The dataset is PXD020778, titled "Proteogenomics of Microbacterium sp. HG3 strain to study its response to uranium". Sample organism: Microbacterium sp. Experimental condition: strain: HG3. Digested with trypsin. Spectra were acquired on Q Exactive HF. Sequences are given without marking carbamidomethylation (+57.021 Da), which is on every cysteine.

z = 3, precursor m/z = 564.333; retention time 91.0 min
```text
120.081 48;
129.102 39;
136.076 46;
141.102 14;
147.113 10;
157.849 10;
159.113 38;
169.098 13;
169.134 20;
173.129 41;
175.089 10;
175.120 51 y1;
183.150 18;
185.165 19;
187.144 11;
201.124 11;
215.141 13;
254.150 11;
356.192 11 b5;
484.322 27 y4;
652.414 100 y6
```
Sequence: AGGVALTVADALPAPLVR
Match probability: 0.60
Lower-ranked matches: none close
Measured neutral mass: 1689.977 Da